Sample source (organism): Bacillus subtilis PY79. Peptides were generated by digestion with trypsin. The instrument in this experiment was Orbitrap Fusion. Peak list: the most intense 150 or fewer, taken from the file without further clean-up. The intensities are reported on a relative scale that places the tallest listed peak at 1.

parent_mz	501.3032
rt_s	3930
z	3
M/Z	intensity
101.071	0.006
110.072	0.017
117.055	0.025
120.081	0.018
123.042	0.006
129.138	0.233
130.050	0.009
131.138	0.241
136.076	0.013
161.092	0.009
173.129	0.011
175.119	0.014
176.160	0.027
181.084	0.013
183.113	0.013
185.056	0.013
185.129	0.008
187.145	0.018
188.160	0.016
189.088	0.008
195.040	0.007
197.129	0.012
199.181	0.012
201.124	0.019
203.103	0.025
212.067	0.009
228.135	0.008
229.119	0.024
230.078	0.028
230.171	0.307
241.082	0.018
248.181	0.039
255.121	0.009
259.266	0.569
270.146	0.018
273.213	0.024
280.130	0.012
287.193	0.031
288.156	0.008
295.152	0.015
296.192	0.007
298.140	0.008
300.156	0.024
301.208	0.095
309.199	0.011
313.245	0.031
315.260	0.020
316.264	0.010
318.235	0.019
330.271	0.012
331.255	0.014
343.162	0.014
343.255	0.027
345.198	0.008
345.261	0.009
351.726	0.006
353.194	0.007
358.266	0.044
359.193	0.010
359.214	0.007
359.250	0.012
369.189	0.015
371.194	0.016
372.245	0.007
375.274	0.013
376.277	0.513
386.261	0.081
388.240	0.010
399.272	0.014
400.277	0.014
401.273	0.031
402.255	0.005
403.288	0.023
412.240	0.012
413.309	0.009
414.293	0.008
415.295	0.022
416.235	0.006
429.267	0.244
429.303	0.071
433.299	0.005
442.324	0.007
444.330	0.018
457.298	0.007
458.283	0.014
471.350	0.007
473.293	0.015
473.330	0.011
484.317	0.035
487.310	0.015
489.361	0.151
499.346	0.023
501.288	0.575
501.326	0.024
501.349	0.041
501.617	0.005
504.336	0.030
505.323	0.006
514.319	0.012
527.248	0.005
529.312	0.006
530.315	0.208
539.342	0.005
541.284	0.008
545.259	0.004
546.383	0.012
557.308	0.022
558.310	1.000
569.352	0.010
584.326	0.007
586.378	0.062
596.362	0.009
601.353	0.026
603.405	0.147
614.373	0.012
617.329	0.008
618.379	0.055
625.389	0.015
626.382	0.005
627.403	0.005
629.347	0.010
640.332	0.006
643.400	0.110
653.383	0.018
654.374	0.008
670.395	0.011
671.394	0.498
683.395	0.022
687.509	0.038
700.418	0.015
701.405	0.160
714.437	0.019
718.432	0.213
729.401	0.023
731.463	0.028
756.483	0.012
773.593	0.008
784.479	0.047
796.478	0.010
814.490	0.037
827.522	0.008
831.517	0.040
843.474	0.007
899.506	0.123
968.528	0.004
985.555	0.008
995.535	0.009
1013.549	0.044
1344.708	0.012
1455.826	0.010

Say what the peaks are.
- 101.071: immonium Q
- 129.138: reporter ion
- 131.138: reporter ion
- 201.124: internal-IN[+0.9840]-CO
- 228.135: internal-NL
- 229.119: internal-IN[+0.9840]
- 230.078: internal-N[+0.9840]N
- 230.171: tag ion
- 273.213: a1
- 301.208: b1
- 343.162: internal-IN[+0.9840]N
- 358.266: y1-H2O
- 359.250: y1-NH3
- 371.194: internal-QEL
- 376.277: y1
- 401.273: a2
- 412.240: b2-NH3
- 429.267: b2
- 471.350: y2-H2O
- 489.361: y2
- 530.315: a3
- 541.284: b3-NH3
- 558.310: b3
- 586.378: y3-NH3
- 601.353: y8²⁺
- 603.405: y3
- 643.400: a4
- 653.383: b4-H2O
- 654.374: b4-NH3
- 671.394: b4
- 700.418: y4-H2O
- 701.405: y4-NH3
- 718.432: y4
- 756.483: a5
- 784.479: b5
- 814.490: y5-NH3
- 831.517: y5
- 899.506: b6
- 985.555: a7
- 995.535: b7-H2O
- 1013.549: b7

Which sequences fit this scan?
1) [+229.1629]-AQELIN[+0.9840]NLK[+229.1629]: 99%

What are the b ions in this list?
b1, b2, b3, b4, b5, b6 and b7.

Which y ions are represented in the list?
y1, y2, y3, y4, y5 and y8.

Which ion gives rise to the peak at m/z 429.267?
You are looking at b2 at m/z 429.267, which corresponds to the first 2 residues (AQ), charge 1+.

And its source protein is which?
Ferredoxin--NADP reductase 2 (yumC, O05268), residues 66 to 74.